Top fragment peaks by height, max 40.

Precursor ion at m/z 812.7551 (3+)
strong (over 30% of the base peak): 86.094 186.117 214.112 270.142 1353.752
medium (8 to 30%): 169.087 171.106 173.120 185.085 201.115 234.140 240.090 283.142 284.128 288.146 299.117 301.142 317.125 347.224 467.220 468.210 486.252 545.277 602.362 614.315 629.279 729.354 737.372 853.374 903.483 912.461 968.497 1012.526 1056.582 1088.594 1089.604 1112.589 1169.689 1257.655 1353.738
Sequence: NVSLSIEQYEAIHEAYQILSK isolated at M+1
Conf.: 80%
Alternatives: none close
Precursor neutral mass: 2435.243 Da (M+1 peak)
Fragment assignments: y2 (234.140), y3 (347.224), y9 (1088.594), b2 (214.112), b3 (301.142), b6 (614.315), b3-H2O (283.142), b3-NH3 (284.128), a2 (186.117), internal SLS-H2O (270.142), internal SLS (288.146), imm L/I (86.094), y9+i (1089.604)

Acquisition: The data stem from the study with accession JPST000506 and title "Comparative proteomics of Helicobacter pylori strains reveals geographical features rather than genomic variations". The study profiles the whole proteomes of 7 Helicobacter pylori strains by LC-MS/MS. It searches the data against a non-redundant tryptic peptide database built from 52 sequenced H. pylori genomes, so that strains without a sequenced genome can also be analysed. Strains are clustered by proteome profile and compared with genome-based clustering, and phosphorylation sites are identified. Sample conditions: organism: Helicobacter pylori. Digestion was done with trypsin.